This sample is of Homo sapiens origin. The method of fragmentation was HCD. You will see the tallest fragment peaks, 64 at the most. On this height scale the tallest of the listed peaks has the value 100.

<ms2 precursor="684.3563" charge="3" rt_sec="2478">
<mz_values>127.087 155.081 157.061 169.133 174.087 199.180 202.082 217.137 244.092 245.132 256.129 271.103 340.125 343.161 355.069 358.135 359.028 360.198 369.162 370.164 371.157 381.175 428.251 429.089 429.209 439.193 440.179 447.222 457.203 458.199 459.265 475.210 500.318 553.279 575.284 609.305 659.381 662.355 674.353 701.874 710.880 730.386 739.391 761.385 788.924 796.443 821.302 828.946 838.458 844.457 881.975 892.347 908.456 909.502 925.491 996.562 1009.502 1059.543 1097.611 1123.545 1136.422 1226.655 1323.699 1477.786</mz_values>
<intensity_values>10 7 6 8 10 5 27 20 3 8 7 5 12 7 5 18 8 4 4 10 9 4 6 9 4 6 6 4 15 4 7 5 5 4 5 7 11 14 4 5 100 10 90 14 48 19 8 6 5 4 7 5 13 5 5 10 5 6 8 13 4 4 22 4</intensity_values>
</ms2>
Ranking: {"NSSSVVGPPETSLHTVVQGR": "99%"}
PTMs: none
Molecular formula: C86H143N27O31
Mass error: +1.3 ppm
Intensity explained: 66%
Backbone bonds with an ion: 14 of 19
Fragment ions:
360.198 y3
459.265 y4
659.381 y6
796.443 y7
996.562 y9
1097.611 y10
1226.655 y11
1323.699 y12
662.355 y12++
710.880 y13++
1477.786 y14
739.391 y14++
788.924 y15++
838.458 y16++
881.975 y17++
925.491 y18++
202.082 b2
475.210 b5
701.874 y13-H2O++
730.386 y14-H2O++
271.103 b3-H2O
358.135 b4-H2O
457.203 b5-H2O
174.087 a2
447.222 a5
127.087 int. GP-CO
155.081 int. GP
381.175 int. GPPE
428.251 int. TVVQ